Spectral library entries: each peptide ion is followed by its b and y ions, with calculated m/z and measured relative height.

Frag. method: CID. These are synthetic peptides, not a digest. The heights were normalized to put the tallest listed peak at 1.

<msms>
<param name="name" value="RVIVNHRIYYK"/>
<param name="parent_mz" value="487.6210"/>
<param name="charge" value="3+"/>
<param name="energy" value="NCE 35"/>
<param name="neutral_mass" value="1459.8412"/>
<productMz>657.875 576.343 438.270 468.329 494.812 582.372 310.176 369.261 473.239 185.134 586.324 147.113 440.245 652.877 603.343 742.425 360.219 546.801 879.484 371.716 719.431</productMz>
<relInt>1.000 0.640 0.230 0.150 0.150 0.110 0.100 0.080 0.080 0.070 0.070 0.060 0.060 0.050 0.040 0.030 0.020 0.020 0.020 0.010 0.010</relInt>
<ann>"b10(2+)" "b9(2+)" "b7(2+)" "b4" "b8(2+)" "b5" "y2" "b3" "y3" "b3(2+)" "y4" "y1" "y6(2+)" "y10(2+)" "y9(2+)" "y5" "b6(2+)" "y8(2+)" "y6" "y5(2+)" "b6"</ann>
</msms>

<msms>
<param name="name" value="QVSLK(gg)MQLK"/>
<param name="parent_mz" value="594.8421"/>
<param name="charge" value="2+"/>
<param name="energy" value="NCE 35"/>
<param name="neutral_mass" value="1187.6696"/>
<productMz>961.550 519.296 481.279 761.434 437.763 388.255 1042.571 530.813 228.134 260.197 874.518 929.487 670.388 801.429 315.166 428.250 521.789 381.221 1060.618 465.247 401.218</productMz>
<relInt>1.000 0.920 0.800 0.690 0.290 0.240 0.240 0.180 0.170 0.170 0.100 0.080 0.070 0.060 0.050 0.050 0.050 0.040 0.040 0.020 0.010</relInt>
<ann>"y7" "y4" "y7(2+)" "y5" "y6(2+)" "y3" "b8" "y8(2+)" "b2" "y2" "y6" "b7" "b5" "b6" "b3" "b4" "b8(2+)" "y5(2+)" "y8" "b7(2+)" "b6(2+)"</ann>
</msms>

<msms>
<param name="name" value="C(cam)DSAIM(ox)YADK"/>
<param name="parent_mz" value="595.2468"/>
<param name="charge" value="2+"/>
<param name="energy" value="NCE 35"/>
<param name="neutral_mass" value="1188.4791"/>
<productMz>914.429 643.276 756.360 827.397 496.240 276.065 363.097 547.218 434.134 262.140 333.177 928.354 694.253 1043.381 857.317 1029.456 457.718</productMz>
<relInt>1.000 0.864 0.742 0.455 0.439 0.394 0.242 0.197 0.182 0.167 0.167 0.151 0.136 0.136 0.091 0.076 0.030</relInt>
<ann>"y8" "y5" "y6" "y7" "y4" "b2" "b3" "b5" "b4" "y2" "y3" "b8" "b6" "b9" "b7" "y9" "y8(2+)"</ann>
</msms>

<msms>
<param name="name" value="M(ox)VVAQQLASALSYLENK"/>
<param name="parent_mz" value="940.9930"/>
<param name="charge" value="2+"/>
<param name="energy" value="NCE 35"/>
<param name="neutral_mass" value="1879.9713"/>
<productMz>753.378 1024.531 1095.568 866.462 1208.652 1128.608 1535.806 666.346 857.455 786.418 503.282 1336.711 1464.769 346.180 1491.788 1015.524 673.334 545.275 1634.875 1378.703 390.198 417.217 817.941 768.407 1215.640 1620.830 1733.943 512.769 1734.873 668.859 469.253 548.288 944.487</productMz>
<relInt>1.000 0.930 0.870 0.610 0.540 0.490 0.480 0.460 0.410 0.370 0.340 0.300 0.230 0.220 0.220 0.190 0.180 0.140 0.130 0.110 0.100 0.100 0.100 0.090 0.090 0.090 0.060 0.050 0.040 0.030 0.020 0.020 0.020</relInt>
<ann>"y6" "y9" "y10" "y7" "y11" "b11" "y14" "y5" "b8" "b7" "y4" "y12" "y13" "b3" "b14" "b10" "b6" "b5" "y15" "b13" "y3" "b4" "y15(2+)" "y14(2+)" "b12" "b15" "y16" "y9(2+)" "b16" "y12(2+)" "y8(2+)" "y10(2+)" "b9"</ann>
</msms>

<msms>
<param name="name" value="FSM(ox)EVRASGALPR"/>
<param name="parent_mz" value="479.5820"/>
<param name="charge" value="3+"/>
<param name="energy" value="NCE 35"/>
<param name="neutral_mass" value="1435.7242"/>
<productMz>601.819 645.335 528.301 463.780 414.246 462.716 513.314 235.108 383.681 419.200 456.293 511.186 272.172 385.256 600.346 671.383 382.143 631.814 583.287 610.254 175.119 300.677</productMz>
<relInt>1.000 0.710 0.410 0.260 0.180 0.150 0.150 0.100 0.060 0.050 0.050 0.050 0.040 0.040 0.040 0.040 0.030 0.030 0.020 0.020 0.010 0.010</relInt>
<ann>"y11(2+)" "y12(2+)" "y10(2+)" "y9(2+)" "y8(2+)" "b8(2+)" "y5" "b2" "b6(2+)" "b7(2+)" "y4" "b4" "y2" "y3" "y6" "y7" "b3" "b12(2+)" "b11(2+)" "b5" "y1" "y6(2+)"</ann>
</msms>

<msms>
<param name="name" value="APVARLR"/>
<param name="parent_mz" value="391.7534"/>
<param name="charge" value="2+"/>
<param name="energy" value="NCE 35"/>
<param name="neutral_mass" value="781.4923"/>
<productMz>356.235 175.119 169.097 608.388 495.304 515.341 288.203 614.410 307.708 339.203 268.166 258.174 444.304 304.698 711.462</productMz>
<relInt>1.000 0.310 0.220 0.190 0.170 0.160 0.140 0.130 0.090 0.090 0.060 0.050 0.040 0.020 0.020</relInt>
<ann>"y6(2+)" "y1" "b2" "b6" "b5" "y4" "y2" "y5" "y5(2+)" "b4" "b3" "y4(2+)" "y3" "b6(2+)" "y6"</ann>
</msms>